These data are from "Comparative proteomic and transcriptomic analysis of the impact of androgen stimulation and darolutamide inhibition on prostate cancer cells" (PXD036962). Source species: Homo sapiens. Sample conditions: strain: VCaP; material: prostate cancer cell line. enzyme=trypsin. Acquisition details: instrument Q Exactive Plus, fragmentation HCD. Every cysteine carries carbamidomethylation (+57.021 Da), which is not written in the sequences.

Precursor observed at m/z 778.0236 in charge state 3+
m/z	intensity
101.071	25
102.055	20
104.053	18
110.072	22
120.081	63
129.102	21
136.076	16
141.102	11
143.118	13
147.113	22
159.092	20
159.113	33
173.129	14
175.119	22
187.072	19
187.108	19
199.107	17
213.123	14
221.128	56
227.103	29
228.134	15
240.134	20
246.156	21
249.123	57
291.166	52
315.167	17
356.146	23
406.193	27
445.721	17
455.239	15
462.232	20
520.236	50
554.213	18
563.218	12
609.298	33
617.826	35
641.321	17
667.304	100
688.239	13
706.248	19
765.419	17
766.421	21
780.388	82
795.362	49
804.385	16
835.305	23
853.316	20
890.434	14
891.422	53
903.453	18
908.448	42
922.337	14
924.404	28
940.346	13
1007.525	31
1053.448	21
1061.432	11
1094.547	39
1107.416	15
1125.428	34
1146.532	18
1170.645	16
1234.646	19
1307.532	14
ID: EM(ox)EHYFSQGLSVQLFNDGSK - 0.99
Formula: C102H150N26O35S; Matched intensity: 58%; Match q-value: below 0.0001; From protein: Phosphoacetylglucosamine mutase (PGM3, O95394); Location: 223-242; Neutral mass: 2331.049 Da
Fragment matches:
101.071	25	imm Q
102.055	20	a1
104.053	18	imm M
110.072	22	imm H
120.081	63	imm F
129.102	21	y1-H2O
136.076	16	imm Y
141.102	11	unassigned
143.118	13	unassigned
147.113	22	y1
159.092	20	unassigned
159.113	33	int(SV-CO)
173.129	14	unassigned
175.119	22	unassigned
187.072	19	unassigned
187.108	19	int(SV)
199.107	17	unassigned
213.123	14	unassigned
221.128	56	unassigned
227.103	29	unassigned
228.134	15	int(VQ)
240.134	20	unassigned
246.156	21	unassigned
249.123	57	unassigned
291.166	52	y3
315.167	17	int(SVQ)
356.146	23	unassigned
406.193	27	y4
445.721	17	y8-H2O++
455.239	15	unassigned
462.232	20	unassigned
520.236	50	y5
554.213	18	b9-H2O++
563.218	12	b9++
609.298	33	unassigned
617.826	35	unassigned
641.321	17	unassigned
667.304	100	y6
688.239	13	b5-H2O
706.248	19	b5
765.419	17	unassigned
766.421	21	unassigned
780.388	82	y7
795.362	49	unassigned
804.385	16	unassigned
835.305	23	b6-H2O
853.316	20	b6
890.434	14	y8-H2O
891.422	53	y8-NH3
903.453	18	unassigned
908.448	42	y8
922.337	14	b7-H2O
924.404	28	unassigned
940.346	13	b7
1007.525	31	unassigned
1053.448	21	unassigned
1061.432	11	b9-CH4SO
1094.547	39	y10
1107.416	15	b9-H2O
1125.428	34	b9
1146.532	18	unassigned
1170.645	16	unassigned
1234.646	19	unassigned
1307.532	14	b11-H2O